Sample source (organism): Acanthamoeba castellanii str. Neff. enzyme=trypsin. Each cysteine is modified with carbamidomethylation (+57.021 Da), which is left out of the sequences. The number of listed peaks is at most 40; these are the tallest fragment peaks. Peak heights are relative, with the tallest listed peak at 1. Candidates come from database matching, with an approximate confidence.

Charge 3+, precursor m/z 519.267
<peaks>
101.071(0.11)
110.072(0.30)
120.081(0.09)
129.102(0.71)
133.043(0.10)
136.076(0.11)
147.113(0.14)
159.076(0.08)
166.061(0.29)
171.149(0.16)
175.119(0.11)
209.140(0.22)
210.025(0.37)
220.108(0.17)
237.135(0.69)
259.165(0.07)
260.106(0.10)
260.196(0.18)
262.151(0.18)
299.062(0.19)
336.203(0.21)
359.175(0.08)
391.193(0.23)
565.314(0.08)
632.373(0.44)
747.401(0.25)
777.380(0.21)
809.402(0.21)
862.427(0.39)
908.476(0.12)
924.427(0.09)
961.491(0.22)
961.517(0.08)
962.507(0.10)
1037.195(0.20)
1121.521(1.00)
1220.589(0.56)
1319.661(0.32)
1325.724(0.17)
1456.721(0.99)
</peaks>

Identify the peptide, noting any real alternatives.
VHVVCVDDLKESR, near certain, 99%

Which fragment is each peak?
imm. H (110.072) | imm. C(cam) (133.043) | y1+ (175.119) | a2+ (209.140) | b2+ (237.135) | int. VC (260.106) | y2+ (262.151) | b3+ (336.203) | int. VVC (359.175) | y3+ (391.193) | y5+ (632.373) | y6+ (747.401) | b7+ (809.402) | y7+ (862.427) | b8+ (924.427) | y8+ (961.491) | y9+ (1121.521) | y10+ (1220.589) | y11+ (1319.661) | y12+ (1456.721)

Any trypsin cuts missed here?
It contains 1, located after K10.

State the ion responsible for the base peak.
The ion at m/z 1121.521 is y9+, corresponding to the last 9 residues (CVDDLKESR), charge 1+.

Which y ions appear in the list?
y1, y2, y3, y5, y6, y7, y8, y9, y10, y11 and y12.